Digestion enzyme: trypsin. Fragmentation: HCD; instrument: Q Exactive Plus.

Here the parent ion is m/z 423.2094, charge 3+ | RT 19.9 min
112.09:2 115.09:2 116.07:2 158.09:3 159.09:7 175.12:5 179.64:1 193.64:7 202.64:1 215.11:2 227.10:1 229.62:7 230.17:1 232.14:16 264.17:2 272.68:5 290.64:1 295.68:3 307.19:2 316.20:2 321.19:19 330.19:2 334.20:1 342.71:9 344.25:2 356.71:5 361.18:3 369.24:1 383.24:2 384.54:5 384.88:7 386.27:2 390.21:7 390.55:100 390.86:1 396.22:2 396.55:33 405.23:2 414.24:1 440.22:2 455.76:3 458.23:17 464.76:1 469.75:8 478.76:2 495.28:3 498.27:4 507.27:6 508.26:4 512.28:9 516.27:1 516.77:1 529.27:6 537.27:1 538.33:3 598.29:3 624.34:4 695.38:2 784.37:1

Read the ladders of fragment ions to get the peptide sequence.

Since the precursor at m/z 423.2094 has charge 3+, its neutral mass is 1266.606 Da.

Starting from water plus a proton (19.018), the y series reads from the C-terminus:
y1 175.12: +156.10 = R
y2 232.14: +57.02 = G
y3 361.18: +129.04 = E
y4 458.23: +97.05 = P
y5 529.27: +71.04 = A
The last y ion falls 738.34 short of MH+, which corresponds to a stretch that the mass alone does not identify

These steps get as far as (738.34 Da)APEGR, leaving the gaps open.

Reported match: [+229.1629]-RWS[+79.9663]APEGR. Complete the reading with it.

738.34 = [+229.1629]-RWS[+79.9663] (calculated 738.342)
Peptide mass: 1266.607 Da (calculated).

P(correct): 0.99
Assigned peaks: 112.09 (imm R-NH3), 158.09 (y1-NH3), 159.09 (imm W), 175.12 (y1), 193.64 (b1(2+)), 215.11 (y2-NH3), 227.10 (internal-PE), 229.62 (y4(2+)), 230.17 (tag ion), 232.14 (y2), 321.19 (b3-H3PO4(2+)), 356.71 (b4-H3PO4(2+)), 361.18 (y3), 386.27 (b1), 390.55 (parent-H3PO4(3+)), 405.23 (b5-H3PO4(2+)), 440.22 (y4-H2O), 458.23 (y4), 469.75 (b6-H3PO4(2+)), 498.27 (b7-H3PO4(2+)), 529.27 (y5), 598.29 (y6-H3PO4), 784.37 (y7-H3PO4)